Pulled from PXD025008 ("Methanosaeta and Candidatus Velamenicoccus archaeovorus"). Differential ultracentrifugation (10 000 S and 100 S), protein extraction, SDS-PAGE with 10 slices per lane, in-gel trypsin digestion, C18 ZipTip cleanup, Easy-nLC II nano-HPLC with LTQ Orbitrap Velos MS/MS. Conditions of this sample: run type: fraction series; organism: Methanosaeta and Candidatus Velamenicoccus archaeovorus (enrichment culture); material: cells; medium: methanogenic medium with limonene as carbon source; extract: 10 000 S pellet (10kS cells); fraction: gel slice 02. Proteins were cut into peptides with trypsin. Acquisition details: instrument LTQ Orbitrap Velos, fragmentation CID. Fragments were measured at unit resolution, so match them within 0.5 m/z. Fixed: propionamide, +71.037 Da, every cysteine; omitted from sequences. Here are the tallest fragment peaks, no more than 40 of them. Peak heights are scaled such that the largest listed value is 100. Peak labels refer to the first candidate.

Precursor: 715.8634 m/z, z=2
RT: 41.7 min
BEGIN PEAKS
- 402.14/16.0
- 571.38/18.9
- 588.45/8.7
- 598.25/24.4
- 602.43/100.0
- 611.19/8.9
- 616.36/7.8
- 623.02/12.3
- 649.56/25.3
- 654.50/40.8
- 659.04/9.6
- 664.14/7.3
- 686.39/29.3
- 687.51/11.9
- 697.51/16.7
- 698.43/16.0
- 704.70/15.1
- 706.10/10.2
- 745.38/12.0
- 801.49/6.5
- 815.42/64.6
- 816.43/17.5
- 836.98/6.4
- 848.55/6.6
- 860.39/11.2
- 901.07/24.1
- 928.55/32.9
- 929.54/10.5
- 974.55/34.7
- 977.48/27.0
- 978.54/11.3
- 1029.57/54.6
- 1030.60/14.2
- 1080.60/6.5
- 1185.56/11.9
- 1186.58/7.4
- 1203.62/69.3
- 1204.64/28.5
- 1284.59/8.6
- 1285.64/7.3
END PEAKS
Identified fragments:
571.38 → y5
686.39 → y6
815.42 → y7
928.55 → y8
1029.57 → y9
1203.62 → y10
602.43 → y10 2+
659.04 → y11 2+
402.14 → b3
616.36 → b5
745.38 → b6
860.39 → b7
1185.56 → b10
1284.59 → b11
598.25 → b5-H2O
687.51 → y6 isotope
816.43 → y7 isotope
929.54 → y8 isotope
1030.60 → y9 isotope
1204.64 → y10 isotope
1285.64 → b11 isotope
Ranked matches:
1) NICTIEDPVEVK (confidence 0.99)
Modifications: only the fixed ones
Chemical formula: C61H103N15O22S
Calculated mass: 1429.7123 Da
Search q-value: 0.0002
Stretches of unproven order: P8-E10